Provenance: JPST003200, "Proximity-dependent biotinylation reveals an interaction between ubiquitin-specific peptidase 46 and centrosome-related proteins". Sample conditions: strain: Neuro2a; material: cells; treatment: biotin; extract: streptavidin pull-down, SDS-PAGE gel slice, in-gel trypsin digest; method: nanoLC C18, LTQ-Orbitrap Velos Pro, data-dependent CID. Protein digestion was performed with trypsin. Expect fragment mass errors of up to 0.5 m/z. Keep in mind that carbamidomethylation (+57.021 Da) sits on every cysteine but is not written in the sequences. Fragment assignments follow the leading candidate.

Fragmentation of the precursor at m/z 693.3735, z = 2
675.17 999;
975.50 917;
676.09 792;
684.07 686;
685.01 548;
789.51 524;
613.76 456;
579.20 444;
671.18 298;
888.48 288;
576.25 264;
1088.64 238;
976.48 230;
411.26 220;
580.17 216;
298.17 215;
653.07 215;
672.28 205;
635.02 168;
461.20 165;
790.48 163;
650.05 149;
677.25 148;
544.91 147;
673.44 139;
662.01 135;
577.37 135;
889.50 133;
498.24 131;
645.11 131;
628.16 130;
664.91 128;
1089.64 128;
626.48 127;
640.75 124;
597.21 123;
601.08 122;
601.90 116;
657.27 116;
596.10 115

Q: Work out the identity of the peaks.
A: 461.20 y(4), 576.25 y(5) +D, 675.17 y(6) +V, 789.51 y(7) +N, 888.48 y(8) +V, 975.50 y(9) +S, 1088.64 y(10) +L, 544.91 y(10)²⁺, 650.05 y(12)²⁺ +PL, 298.17 b(3) +SPL, 411.26 b(4) +L, 498.24 b(5) +S, 684.07 precursor-H2O²⁺, 577.37 y(5) iso1, 790.48 y(7) iso1, 889.50 y(8) iso1, 976.48 y(9) iso1, 1089.64 y(10) iso1

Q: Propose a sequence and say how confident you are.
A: SPLLSVNVDGTQR, probability 0.99

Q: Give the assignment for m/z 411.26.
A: The ion b(4) gives the peak at m/z 411.26; it corresponds to the first 4 residues (SPLL), charge 1+.

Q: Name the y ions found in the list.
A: y4, y5, y6, y7, y8, y9, y10 and y12.

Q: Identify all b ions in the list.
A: b3, b4 and b5.

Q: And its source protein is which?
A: Propionyl-CoA carboxylase alpha chain, mitochondrial (Pcca, Q91ZA3), residues 596 to 608.